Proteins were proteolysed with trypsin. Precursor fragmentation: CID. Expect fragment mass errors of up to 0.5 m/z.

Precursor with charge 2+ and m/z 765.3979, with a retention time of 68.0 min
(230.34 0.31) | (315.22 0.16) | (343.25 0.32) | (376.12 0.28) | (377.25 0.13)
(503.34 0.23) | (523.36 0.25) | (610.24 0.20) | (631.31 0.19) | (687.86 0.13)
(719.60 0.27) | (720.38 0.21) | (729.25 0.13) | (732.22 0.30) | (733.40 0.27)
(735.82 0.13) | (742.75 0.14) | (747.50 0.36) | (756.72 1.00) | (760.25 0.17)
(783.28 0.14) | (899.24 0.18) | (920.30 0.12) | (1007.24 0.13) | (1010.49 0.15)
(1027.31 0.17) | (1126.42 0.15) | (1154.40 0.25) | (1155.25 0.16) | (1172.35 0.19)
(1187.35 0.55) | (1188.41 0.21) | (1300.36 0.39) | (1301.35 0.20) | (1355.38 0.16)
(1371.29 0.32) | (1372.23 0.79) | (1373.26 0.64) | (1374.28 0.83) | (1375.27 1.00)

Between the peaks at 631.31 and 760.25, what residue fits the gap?
The spacing comes out at 128.94. That corresponds to glutamate (E), residue mass 129.04.

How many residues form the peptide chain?
Residues: 8.

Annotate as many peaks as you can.
376.12 is y1 +K[TMT6plex]; 523.36 is y2 +F; 610.24 is y3 +S; 899.24 is y5 +EC[Carbamidomethyl]; 1027.31 is y6 +Q; 1187.35 is y7 +C[Carbamidomethyl]; 343.25 is b1 +[TMT6plex]-L; 503.34 is b2 +C[Carbamidomethyl]; 631.31 is b3 +Q; 760.25 is b4 +E; 920.30 is b5 +C[Carbamidomethyl]; 1007.24 is b6 +S; 1154.40 is b7 +F; 1010.49 is y6-NH3; 315.22 is a1; 732.22 is a4; 1126.42 is a7; 756.72 is precursor-H2O 2+; 1155.25 is b7 iso1; 1188.41 is y7 iso1

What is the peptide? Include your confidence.
[TMT6plex]-LC[Carbamidomethyl]QEC[Carbamidomethyl]SFK[TMT6plex]
Assignment confidence: high, 99%

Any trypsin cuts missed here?
No missed cleavages.

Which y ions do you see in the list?
y1, y2, y3, y5, y6 and y7.

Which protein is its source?
Protein FRA10AC1 homolog (Fra10ac1, Q8BP78, Mus musculus), residues 210 to 217.

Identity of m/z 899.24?
At m/z 899.24 the ion is y5, which denotes the last 5 residues (ECSFK), charge 1+.